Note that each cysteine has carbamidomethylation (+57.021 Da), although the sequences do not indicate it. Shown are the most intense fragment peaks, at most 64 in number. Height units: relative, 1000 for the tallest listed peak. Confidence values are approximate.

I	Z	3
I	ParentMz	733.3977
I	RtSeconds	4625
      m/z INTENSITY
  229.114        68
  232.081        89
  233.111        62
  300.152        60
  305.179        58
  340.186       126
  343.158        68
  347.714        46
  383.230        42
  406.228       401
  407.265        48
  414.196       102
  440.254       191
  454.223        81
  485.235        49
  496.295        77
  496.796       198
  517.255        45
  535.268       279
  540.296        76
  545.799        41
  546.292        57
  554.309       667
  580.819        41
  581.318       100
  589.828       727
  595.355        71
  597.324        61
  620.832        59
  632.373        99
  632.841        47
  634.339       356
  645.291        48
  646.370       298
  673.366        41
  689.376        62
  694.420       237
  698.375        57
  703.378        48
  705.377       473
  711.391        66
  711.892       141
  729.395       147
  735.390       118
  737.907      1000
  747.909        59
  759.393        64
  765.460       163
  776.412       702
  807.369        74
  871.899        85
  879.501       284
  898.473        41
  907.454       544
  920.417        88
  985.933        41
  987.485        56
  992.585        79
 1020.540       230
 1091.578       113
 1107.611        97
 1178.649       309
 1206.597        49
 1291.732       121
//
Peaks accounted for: 300.15 is int LDA, 340.19 is int PEL, 343.16 is int NLD, 347.71 is b6++, 383.23 is b7++, 414.20 is int ANLD, 440.25 is b8++, 496.80 is b9++, 545.80 is b10-NH3++, 546.29 is y11++, 554.31 is b10++, 580.82 is b11-H2O++, 581.32 is b11-NH3++, 589.83 is b11++, 595.36 is b5+, 646.37 is b12++, 689.38 is y7+, 694.42 is b6+, 765.46 is b7+, 879.50 is b8+, 907.45 is y9+, 992.59 is b9+, 1020.54 is y10+, 1091.58 is y11+, 1107.61 is b10+, 1178.65 is b11+, 1206.60 is y12+, 1291.73 is b12+
Proposed peptide: VRPELVANLDALM(ox)AAVETAKA (confidence 90%)
Mods: oxidation on M13 | Chemical formula: C95H164N26O31S | Error: -2.9 ppm | Intensity explained: 49% | Bonds covered: 9 of 20 | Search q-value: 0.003 | Protein: Phage particle protein (gp48, A9J7E5) | Location: 57-77 | Organism: Pseudomonas phage | Precursor neutral mass: 2197.171 Da | Specificity: one end was not made by the enzyme | Order taken from the database: V1-L5, M13-A14, A15-A21

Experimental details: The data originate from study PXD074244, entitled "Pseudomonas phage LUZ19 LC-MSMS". Source species: Pseudomonas phage LUZ19. The protease used was trypsin. Recorded on impact II.